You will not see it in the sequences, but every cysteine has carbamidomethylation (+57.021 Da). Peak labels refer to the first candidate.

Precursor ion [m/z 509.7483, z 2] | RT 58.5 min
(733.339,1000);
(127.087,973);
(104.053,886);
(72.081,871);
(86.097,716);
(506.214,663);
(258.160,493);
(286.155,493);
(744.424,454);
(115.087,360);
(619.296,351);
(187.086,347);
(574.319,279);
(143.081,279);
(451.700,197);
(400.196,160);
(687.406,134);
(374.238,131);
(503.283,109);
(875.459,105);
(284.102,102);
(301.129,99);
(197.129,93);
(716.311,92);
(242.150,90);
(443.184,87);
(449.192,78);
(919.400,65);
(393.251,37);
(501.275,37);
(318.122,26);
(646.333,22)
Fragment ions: [(72.081, "immonium V"), (86.097, "immonium L/I"), (258.160, "a2"), (286.155, "b2"), (301.129, "internal-WN"), (318.122, "y2-NH3"), (400.196, "b3"), (449.192, "y3"), (451.700, "y7-NH3^2"), (506.214, "y4"), (619.296, "y5"), (716.311, "y6-NH3"), (733.339, "y6")]
Best hit: VWNLGNCR - 0.99
Molecular formula: C43H67N15O12S
Backbone bonds with an ion: 4 of 7
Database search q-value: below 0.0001
Source protein: Small ribosomal subunit protein RACK1 (rack-1, Q21215)
Neutral mass: 1017.482 Da
Order taken from the database: V1-W2, N6-R8
Probably mixed in: AAMGLAEGGLK (2+, m/z 509.27): b2 143.081, y4 374.238, y5 503.283, y6 574.319, y7 687.406, y8 744.424, y9 875.459

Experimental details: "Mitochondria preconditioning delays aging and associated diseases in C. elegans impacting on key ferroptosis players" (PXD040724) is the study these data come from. Sample species: Caenorhabditis elegans. The sample: material: whole worms; extract: tryptic digest of worm lysate. Proteins were cut into peptides with trypsin. MS used: Q Exactive.